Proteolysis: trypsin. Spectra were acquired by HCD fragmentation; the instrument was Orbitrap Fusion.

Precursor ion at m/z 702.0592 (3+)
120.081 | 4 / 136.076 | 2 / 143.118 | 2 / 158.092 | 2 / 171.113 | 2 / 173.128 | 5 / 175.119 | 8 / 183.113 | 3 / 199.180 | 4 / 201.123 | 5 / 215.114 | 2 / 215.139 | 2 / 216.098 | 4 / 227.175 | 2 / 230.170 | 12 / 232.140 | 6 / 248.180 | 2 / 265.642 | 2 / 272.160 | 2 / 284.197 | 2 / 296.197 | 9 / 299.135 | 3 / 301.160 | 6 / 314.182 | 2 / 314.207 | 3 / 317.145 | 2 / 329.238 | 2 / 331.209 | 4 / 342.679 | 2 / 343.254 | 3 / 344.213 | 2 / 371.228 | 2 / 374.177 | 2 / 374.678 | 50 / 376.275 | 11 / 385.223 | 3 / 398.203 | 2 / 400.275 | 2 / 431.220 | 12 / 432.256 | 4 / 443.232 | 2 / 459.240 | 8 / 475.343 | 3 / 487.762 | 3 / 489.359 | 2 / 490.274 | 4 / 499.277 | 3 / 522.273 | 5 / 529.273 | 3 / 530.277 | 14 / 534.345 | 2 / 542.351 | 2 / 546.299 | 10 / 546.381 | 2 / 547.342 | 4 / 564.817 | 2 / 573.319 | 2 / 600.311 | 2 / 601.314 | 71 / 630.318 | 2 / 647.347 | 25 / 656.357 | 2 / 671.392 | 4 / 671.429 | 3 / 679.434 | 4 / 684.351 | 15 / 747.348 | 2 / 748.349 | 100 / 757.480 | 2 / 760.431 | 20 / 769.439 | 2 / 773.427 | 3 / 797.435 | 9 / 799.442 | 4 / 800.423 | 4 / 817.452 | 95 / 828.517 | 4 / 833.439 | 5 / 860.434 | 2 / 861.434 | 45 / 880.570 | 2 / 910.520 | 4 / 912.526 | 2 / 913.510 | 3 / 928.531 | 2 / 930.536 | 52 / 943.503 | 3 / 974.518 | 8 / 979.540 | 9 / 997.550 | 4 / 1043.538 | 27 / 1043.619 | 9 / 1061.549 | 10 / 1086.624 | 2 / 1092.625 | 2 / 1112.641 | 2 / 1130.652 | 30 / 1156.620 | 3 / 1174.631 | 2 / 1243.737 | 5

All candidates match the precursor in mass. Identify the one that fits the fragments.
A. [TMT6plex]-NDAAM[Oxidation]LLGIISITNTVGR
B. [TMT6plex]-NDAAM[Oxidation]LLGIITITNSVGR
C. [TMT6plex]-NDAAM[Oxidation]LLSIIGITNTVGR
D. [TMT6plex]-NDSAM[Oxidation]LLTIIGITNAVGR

The answer is [TMT6plex]-NDAAM[Oxidation]LLSIIGITNTVGR, option C.

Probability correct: 0.99
Peak annotations:
internal-IG-CO	143.118
y1-NH3	158.092
internal-IG	171.113
internal-LS-CO	173.128
y1	175.119
internal-LS-H2O	183.113
internal-LL-CO	199.180
internal-LS	201.123
y2-NH3	215.114
internal-IT	215.139
internal-TN	216.098
internal-LL	227.175
whole tag	230.170
y2	232.140
internal-GIT	272.160
internal-IIG	284.197
internal-LLS-H2O	296.197
internal-TNT-H2O	299.135
y3-NH3	314.182
internal-LLS	314.207
internal-TNT	317.145
y3	331.209
b1	344.213
internal-SIIG	371.228
y4	432.256
b2	459.240
y5-NH3	529.273
b3	530.277
y5	546.299
a4	573.319
b4	601.314
y6-NH3	630.318
y6	647.347
b5-CH4SO	684.351
b5	748.349
y7	760.431
b6-CH4SO	797.435
y8-H2O	799.442
y8-NH3	800.423
y8	817.452
a6	833.439
b6	861.434
b7-CH4SO	910.520
y9-H2O	912.526
y9-NH3	913.510
y9	930.536
b7	974.518
b8-CH4SO	997.550
b8-H2O	1043.538
y10	1043.619
b8	1061.549
y11-H2O	1112.641
y11	1130.652
b9-H2O	1156.620
b9	1174.631
y12	1243.737